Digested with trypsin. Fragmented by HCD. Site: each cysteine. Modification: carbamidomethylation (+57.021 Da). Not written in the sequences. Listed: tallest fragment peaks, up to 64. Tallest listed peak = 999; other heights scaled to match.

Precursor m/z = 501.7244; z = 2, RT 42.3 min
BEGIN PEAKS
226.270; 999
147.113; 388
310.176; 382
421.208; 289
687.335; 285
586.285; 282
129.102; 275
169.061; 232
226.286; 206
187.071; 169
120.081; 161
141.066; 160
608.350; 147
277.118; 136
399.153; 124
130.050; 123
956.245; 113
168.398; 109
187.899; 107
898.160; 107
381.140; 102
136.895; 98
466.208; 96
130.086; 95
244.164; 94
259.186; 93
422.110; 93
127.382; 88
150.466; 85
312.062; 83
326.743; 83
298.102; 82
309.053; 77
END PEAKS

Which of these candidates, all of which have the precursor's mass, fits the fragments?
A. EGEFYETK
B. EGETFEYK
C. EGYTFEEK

Best fit: B

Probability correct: 99%
Matched peaks:
- 120.081: immonium F
- 129.102: y1-H2O
- 130.086: y1-NH3
- 147.113: y1
- 169.061: b2-H2O
- 187.071: b2
- 277.118: internal FE
- 298.102: b3-H2O
- 310.176: y2
- 399.153: b4-H2O
- 421.208: y3-H2O
- 586.285: y4
- 687.335: y5